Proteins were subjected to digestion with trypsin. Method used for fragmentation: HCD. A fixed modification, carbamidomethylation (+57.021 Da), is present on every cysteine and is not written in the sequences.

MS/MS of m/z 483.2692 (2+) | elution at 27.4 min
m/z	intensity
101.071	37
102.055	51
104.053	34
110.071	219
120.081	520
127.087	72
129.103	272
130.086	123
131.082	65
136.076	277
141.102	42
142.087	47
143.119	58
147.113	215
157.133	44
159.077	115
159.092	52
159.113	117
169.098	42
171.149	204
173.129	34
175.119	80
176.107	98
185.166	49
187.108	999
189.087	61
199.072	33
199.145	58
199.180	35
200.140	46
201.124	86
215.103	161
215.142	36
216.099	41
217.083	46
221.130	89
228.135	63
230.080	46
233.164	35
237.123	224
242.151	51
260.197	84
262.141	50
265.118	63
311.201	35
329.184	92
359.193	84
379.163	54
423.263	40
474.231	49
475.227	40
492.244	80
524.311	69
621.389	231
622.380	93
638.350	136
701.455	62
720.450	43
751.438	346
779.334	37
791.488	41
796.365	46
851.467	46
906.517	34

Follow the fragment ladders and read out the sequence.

The precursor is at m/z 483.2692, its charge is 2+, and its neutral mass is 964.524 Da.

Here is the y series, read from the C-terminus and starting from water plus a proton (19.018):
y1 147.113: +128.095 = K
y2 260.197: +113.084 = L/I
y3 423.263: +163.066 = Y
y4 524.311: +101.048 = T
y5 638.350: +114.039 = N
y6 751.438: +113.088 = L/I
Subtract the last y ion from the whole peptide (MH+): 214.09 = a gap that may be D + V (this step gives no order)

Combined: [214.09]LNTYLK. These steps give only the mass of each gap. L = Leu or Ile.

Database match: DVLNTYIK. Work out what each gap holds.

The gap of 214.09 is DV, calculated 214.095.
The whole peptide comes to 964.523 Da, against 964.524 measured.

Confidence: 0.99
What each peak is:
y1 147.113
y2 260.197
y3 423.263
y4 524.311
y5 638.350
y6 751.438
b2 215.103
y1-H2O 129.103
y1-NH3 130.086
a2 187.108
internal LNT 329.184
internal NTY 379.163
internal LNTY 492.244
Imm-Y 136.076